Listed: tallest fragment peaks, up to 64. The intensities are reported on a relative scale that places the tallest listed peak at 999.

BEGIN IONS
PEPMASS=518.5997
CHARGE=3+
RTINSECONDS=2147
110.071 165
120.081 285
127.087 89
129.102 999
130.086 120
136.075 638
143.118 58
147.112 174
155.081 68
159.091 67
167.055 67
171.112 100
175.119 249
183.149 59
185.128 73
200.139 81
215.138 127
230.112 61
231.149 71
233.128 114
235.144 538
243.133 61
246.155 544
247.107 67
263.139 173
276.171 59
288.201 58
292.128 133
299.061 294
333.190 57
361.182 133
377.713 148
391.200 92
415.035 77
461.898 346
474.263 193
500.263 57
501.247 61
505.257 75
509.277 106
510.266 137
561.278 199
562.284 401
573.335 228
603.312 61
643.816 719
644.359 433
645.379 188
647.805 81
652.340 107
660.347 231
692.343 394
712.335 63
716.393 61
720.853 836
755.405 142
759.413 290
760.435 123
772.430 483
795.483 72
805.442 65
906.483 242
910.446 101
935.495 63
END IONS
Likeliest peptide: IGPYGRPYSYQRP, probability 0.90
Modified residues: none | Share of listed intensity explained: 29% | Cleavages seen: 5 of 12 | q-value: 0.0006 | Order not fixed by the main ion series: G5-R6, P7-P13
Fragment assignments:
mz,ion
910.446,y7+
562.284,y9++
643.816,y10++
692.343,y11++
461.898,y11+++
720.853,y12++
171.112,b2+
712.335,y12-NH3++
143.118,a2+
136.075,imm Y
Likely co-fragmented peptide: KFVVGGNWK, charge 2, m/z 517.79; its peaks: y1+ 147.112, b2+ 276.171, y2+ 333.190, y5+ 561.278, y6+ 660.347, y7+ 759.413, y8+ 906.483

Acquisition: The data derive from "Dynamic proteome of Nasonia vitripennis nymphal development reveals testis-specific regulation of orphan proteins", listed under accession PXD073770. The material is from Nasonia vitripennis. Proteins were digested with trypsin. Instrument: Q Exactive HF.